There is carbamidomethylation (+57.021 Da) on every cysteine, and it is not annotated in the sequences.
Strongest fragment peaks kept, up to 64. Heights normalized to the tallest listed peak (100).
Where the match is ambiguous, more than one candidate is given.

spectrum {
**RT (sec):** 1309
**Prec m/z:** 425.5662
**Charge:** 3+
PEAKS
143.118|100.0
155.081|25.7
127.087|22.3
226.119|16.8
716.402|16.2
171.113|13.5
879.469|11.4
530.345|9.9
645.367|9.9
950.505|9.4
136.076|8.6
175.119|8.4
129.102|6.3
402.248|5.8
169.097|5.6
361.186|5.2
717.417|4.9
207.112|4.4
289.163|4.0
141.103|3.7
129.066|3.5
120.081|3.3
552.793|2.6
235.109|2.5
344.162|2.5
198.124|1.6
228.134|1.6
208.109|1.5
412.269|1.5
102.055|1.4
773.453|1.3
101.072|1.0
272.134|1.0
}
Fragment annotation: 127.087 -> GP-28 internal, 136.076 -> immonium Y, 141.103 -> PA-28 internal, 143.118 -> a2, 155.081 -> GP internal, 169.097 -> PA internal, 171.113 -> b2, 175.119 -> y1, 207.112 -> AY-28 internal, 226.119 -> GPA internal, 228.134 -> b3, 235.109 -> AY internal, 272.134 -> y2-17, 289.163 -> y2, 402.248 -> y3, 530.345 -> y4, 552.793 -> y10^2+, 645.367 -> y5, 716.402 -> y6, 879.469 -> y7, 950.505 -> y8
Match: GIGPAYADKINR 99%
Modifications: none; Calculated mass: 1273.6779 Da; Intensity explained: 89%; Neutral mass: 1273.677 Da

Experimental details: Sample source (organism): Microbacterium sp. Experimental condition: strain: HG3. The digesting enzyme was trypsin. Mass spectrometer used: Q Exactive HF.